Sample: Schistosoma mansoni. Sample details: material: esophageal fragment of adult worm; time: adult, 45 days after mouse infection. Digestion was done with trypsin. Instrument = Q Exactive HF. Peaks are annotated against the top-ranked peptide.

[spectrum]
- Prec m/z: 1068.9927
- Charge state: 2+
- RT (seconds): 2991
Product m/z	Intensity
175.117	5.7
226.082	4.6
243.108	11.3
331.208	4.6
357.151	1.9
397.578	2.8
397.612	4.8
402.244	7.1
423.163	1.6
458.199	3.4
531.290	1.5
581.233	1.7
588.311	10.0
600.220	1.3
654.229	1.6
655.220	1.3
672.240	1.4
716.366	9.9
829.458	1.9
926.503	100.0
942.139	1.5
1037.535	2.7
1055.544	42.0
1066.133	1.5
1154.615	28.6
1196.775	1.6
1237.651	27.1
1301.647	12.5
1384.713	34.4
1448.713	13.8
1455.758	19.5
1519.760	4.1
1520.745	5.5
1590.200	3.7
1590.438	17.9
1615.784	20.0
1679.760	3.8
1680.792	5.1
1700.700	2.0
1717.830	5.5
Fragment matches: 175.12 [y1], 331.21 [y3], 402.24 [y4], 531.29 [y5], 588.31 [y6], 716.37 [y7], 829.46 [y8], 926.50 [y9], 1055.54 [y10], 1154.62 [y11], 1301.65 [y12], 1448.71 [y13], 1519.76 [y14], 243.11 [b2], 357.15 [b3], 458.20 [b4], 1037.54 [y10-H2O], 1237.65 [y12-CH4SO], 1384.71 [y13-CH4SO], 1455.76 [y14-CH4SO], 1615.78 [y15-CH4SO], 226.08 [b2-NH3], 600.22 [b5-H2O], 672.24 [b6-NH3]
Matches: {"NQNTC(+57.02)AFM(+15.99)VEPIQGEAGVR": 0.99}
Theoretical neutral mass: 2135.9728 Da | Error: -0.9 ppm | Share of listed intensity explained: 86% | Backbone bonds with an ion: 16 of 18 | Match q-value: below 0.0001 | Measured neutral mass: 2135.971 Da | Order not shown by the fragments: N1-Q2, G17-V18